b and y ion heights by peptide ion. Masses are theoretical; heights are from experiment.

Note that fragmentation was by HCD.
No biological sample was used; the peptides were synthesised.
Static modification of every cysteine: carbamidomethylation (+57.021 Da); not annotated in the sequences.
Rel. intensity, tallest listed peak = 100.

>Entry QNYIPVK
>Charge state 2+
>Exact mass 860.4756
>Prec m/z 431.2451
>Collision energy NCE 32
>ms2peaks
147.1128; 45 [y1]
243.1088; 6 [b2]
246.1812; 13 [y2]
343.2340; 100 [y3]
406.1721; 6 [b3]
456.3181; 11 [y4]
519.2562; 2 [b4]
619.3813; 6 [y5]
733.4243; 3 [y6]
$$$$

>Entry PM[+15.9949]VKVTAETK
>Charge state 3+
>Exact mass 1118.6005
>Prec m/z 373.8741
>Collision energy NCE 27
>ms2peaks
147.1128; 49 [y1]
236.6330; 10 [b4++]
245.0954; 53 [b2]
248.1605; 87 [y2]
286.1673; 15 [b5++]
344.1638; 29 [b3]
372.2097; 10 [b7++]
377.2031; 19 [y3]
388.7292; 23 [y7++]
436.7310; 12 [b8++]
438.2635; 28 [y8++]
448.2402; 70 [y4]
472.2588; 16 [b4]
511.7812; 58 [y9++]
549.2878; 100 [y5]
648.3563; 26 [y6]
776.4512; 14 [y7]
$$$$

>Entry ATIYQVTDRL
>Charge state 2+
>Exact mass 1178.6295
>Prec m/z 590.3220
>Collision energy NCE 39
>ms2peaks
132.1019; 1 [y1]
173.0921; 25 [b2]
286.1761; 6 [b3]
288.2030; 49 [y2]
403.2299; 10 [y3]
449.2395; 2 [b4]
504.2776; 43 [y4]
504.2797; 43 [y8++]
603.3461; 66 [y5]
731.4046; 62 [y6]
894.4680; 100 [y7]
1007.5520; 18 [y8]
1108.5997; 1 [y9]
$$$$

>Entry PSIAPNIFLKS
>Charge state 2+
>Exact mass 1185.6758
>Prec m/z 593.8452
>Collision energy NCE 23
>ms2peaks
185.0921; 49 [b2]
234.1448; 35 [y2]
298.1761; 39 [b3]
347.2289; 9 [y3]
369.2133; 69 [b4]
409.7422; 3 [y7++]
445.2607; 1 [y8++]
466.2660; 2 [b5]
494.2973; 17 [y4]
501.8028; 1 [y9++]
541.3239; 4 [b10++]
545.3188; 1 [y10++]
580.3090; 4 [b6]
607.3813; 3 [y5]
693.3930; 20 [b7]
721.4243; 2 [y6]
818.4771; 100 [y7]
840.4614; 17 [b8]
889.5142; 78 [y8]
953.5455; 52 [b9]
1002.5983; 35 [y9]
1081.6405; 1 [b10]
1089.6302; 32 [y10]
$$$$

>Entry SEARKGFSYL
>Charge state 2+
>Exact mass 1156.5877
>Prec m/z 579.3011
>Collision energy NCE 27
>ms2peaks
132.1019; 18 [y1]
217.0819; 49 [b2]
288.1190; 6 [b3]
295.1652; 61 [y2]
382.1973; 10 [y3]
388.7061; 9 [b7++]
432.2221; 15 [b8++]
444.2201; 14 [b4]
471.2638; 100 [y8++]
535.7851; 6 [y9++]
572.3151; 21 [b5]
629.3365; 15 [b6]
776.4050; 50 [b7]
863.4370; 41 [b8]
870.4832; 4 [y7]
941.5203; 21 [y8]
1026.5004; 20 [b9]
$$$$

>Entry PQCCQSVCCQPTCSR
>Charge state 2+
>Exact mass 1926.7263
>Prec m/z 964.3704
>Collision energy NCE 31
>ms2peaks
175.1190; 9 [y1]
226.1186; 57 [b2]
262.1510; 14 [y2]
386.1493; 32 [b3]
422.1816; 18 [y3]
546.1799; 14 [b4]
620.2820; 100 [y5]
674.2385; 19 [b5]
748.3406; 16 [y6]
908.3713; 28 [y7]
1068.4020; 97 [y8]
1167.4703; 38 [y9]
1254.5024; 61 [y10]
1382.5609; 20 [y11]
1542.5917; 29 [y12]
1702.6223; 30 [y13]
$$$$

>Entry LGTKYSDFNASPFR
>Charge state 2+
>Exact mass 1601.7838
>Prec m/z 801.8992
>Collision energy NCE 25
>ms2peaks
171.1128; 3 [b2]
175.1190; 10 [y1]
272.1605; 4 [b3]
322.1874; 2 [y2]
400.2554; 15 [b4]
419.2401; 25 [y3]
506.2722; 19 [y4]
563.3188; 35 [b5]
577.3093; 12 [y5]
650.3508; 11 [b6]
666.3226; 45 [y11++]
691.3522; 13 [y6]
716.8464; 33 [y12++]
745.3572; 31 [y13++]
765.3777; 27 [b7]
838.4206; 43 [y7]
912.4462; 5 [b8]
953.4476; 22 [y8]
1026.4891; 4 [b9]
1040.4796; 89 [y9]
1097.5262; 9 [b10]
1184.5582; 12 [b11]
1203.5430; 100 [y10]
1331.6378; 7 [y11]
1428.6794; 4 [b13]
$$$$

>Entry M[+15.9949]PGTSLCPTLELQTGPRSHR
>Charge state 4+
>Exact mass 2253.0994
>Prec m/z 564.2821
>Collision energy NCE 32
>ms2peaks
175.1190; 19 [y1]
245.0954; 2 [b2]
403.1646; 5 [b4]
469.7494; 7 [y8++]
490.1966; 7 [b5]
497.9391; 24 [y13+++]
526.2914; 24 [y9++]
590.8127; 60 [y10++]
603.2807; 20 [b6]
647.3547; 56 [y11++]
697.8786; 32 [y12++]
746.4050; 100 [y13++]
763.3113; 10 [b7]
826.4203; 5 [y14++]
$$$$

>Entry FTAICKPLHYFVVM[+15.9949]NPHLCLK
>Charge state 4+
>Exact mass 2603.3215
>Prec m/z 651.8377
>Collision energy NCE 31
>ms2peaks
147.1128; 66 [y1]
249.1234; 100 [b2]
260.1969; 51 [y2]
320.1605; 30 [b3]
384.2153; 49 [y6++]
420.2275; 36 [y3]
433.2445; 13 [b4]
493.2602; 12 [b12+++]
514.7545; 27 [y8++]
533.3116; 31 [y4]
534.7866; 18 [b9++]
558.6146; 21 [y13+++]
564.2886; 33 [y9++]
613.8228; 29 [y10++]
616.3182; 37 [b10++]
628.6602; 22 [y15+++]
645.6600; 13 [b16+++]
670.3705; 33 [y5]
671.3585; 34 [y16+++]
687.3571; 56 [y11++]
724.7020; 84 [y17+++]
739.3867; 16 [b12++]
762.3967; 49 [y18+++]
767.4233; 87 [y6]
768.8887; 32 [y12++]
782.3846; 19 [b19+++]
786.0757; 77 [y19+++]
819.7583; 21 [y20+++]
820.0793; 51 [b20+++]
837.4182; 27 [y13++]
881.4662; 40 [y7]
942.4866; 65 [y15++]
1006.5341; 21 [y16++]
1028.5016; 38 [y8]
1127.5699; 32 [y9]
1226.6384; 20 [y10]
1373.7068; 15 [y11]
$$$$

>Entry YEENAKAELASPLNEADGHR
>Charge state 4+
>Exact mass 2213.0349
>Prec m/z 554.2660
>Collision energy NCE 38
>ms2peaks
156.5926; 2 [y2++]
175.1190; 35 [y1]
185.1033; 4 [y3++]
242.6168; 2 [y4++]
278.1353; 3 [y5++]
293.1132; 35 [b2]
312.1779; 6 [y2]
336.8334; 1 [y9+++]
369.1993; 100 [y3]
399.6781; 5 [y7++]
422.1558; 6 [b3]
456.2201; 4 [y8++]
468.2089; 5 [b8++]
484.2263; 41 [y4]
504.7465; 28 [y9++]
524.7509; 4 [b9++]
536.1987; 3 [b4]
548.2625; 4 [y10++]
555.2634; 59 [y5]
560.2695; 3 [b10++]
603.7855; 4 [b11++]
607.2358; 9 [b5]
652.3119; 3 [b12++]
684.3060; 30 [y6]
735.3308; 2 [b6]
798.3489; 67 [y7]
806.3679; 4 [b7]
911.4330; 19 [y8]
935.4105; 8 [b8]
1008.4857; 14 [y9]
1048.4945; 4 [b9]
1095.5178; 4 [y10]
1119.5317; 3 [b10]
1206.5637; 3 [b11]
$$$$

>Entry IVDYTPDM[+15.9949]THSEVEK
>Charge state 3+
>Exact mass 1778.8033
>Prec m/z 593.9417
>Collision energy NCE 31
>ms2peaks
147.1128; 8 [y1]
213.1598; 27 [b2]
276.1554; 7 [y2]
328.1867; 12 [b3]
364.6823; 1 [y6++]
375.2238; 5 [y3]
488.7238; 4 [y8++]
491.2500; 1 [b4]
504.2664; 2 [y4]
546.2373; 6 [y9++]
591.2985; 9 [y5]
592.2977; 3 [b5]
594.7637; 100 [y10++]
595.2634; 54 [b10++]
645.2875; 33 [y11++]
726.8192; 4 [y12++]
728.3574; 6 [y6]
752.8348; 5 [b13++]
784.3327; 18 [y13++]
829.4050; 6 [y7]
833.8669; 5 [y14++]
976.4404; 4 [y8]
1091.4674; 4 [y9]
1188.5201; 42 [y10]
1189.5194; 23 [b10]
1289.5677; 4 [y11]
$$$$

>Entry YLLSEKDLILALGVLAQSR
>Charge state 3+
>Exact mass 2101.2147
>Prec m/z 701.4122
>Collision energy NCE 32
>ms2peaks
175.1190; 7 [y1]
262.1510; 5 [y2]
277.1547; 14 [b2]
287.6690; 1 [y5++]
337.2032; 1 [y6++]
390.2096; 10 [y3]
461.2467; 36 [y4]
477.2708; 1 [b4]
481.7633; 2 [b8++]
538.3054; 5 [b9++]
574.3307; 41 [y5]
594.8474; 7 [b10++]
606.3134; 2 [b5]
630.3659; 6 [b11++]
673.3992; 20 [y6]
715.4187; 3 [b13++]
730.4206; 100 [y7]
734.4083; 2 [b6]
843.5047; 23 [y8]
849.4352; 4 [b7]
913.5410; 2 [y17++]
914.5418; 17 [y9]
962.5193; 17 [b8]
1027.6259; 6 [y10]
1075.6034; 26 [b9]
1140.7100; 1 [y11]
1188.6875; 7 [b10]
1259.7246; 11 [b11]
1429.8301; 2 [b13]
$$$$